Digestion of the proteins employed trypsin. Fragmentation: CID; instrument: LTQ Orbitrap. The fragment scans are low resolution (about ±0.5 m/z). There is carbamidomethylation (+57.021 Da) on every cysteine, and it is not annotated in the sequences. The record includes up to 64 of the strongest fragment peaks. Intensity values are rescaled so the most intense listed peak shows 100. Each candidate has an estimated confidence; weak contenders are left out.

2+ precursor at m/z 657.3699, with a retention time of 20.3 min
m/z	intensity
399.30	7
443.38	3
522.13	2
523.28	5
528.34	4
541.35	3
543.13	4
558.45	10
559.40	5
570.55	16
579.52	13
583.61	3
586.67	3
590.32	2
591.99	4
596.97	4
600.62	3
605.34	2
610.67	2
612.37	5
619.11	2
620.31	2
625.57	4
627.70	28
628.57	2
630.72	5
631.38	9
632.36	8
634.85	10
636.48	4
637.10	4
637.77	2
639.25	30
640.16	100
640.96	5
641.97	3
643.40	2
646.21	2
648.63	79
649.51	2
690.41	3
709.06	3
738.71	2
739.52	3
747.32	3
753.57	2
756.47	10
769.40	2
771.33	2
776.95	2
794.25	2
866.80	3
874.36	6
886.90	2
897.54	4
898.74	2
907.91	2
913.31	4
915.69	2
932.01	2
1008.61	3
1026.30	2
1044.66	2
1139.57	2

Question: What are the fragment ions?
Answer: 558.45 = y4, 1044.66 = y8, 579.52 = y9++ +L, 399.30 = b3 +RLE, 528.34 = b4 +E, 756.47 = b6 +ID, 541.35 = y4-NH3, 897.54 = y7-H2O, 1008.61 = b8-H2O, 570.55 = b9++ or y9-H2O++, 648.63 = prec-H2O++, 559.40 = y4 isotope

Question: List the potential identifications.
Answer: {"RLEEIDRNIR": "very high, 99%"}

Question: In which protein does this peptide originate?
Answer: 69 kDa paraflagellar rod protein (PFRA, P22225), residues 464 to 473 (shared; other genes: 1).

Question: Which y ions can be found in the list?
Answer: y4, y8 and y9.

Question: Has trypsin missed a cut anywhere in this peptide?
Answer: Yes: after R1 and R7 (2 in all).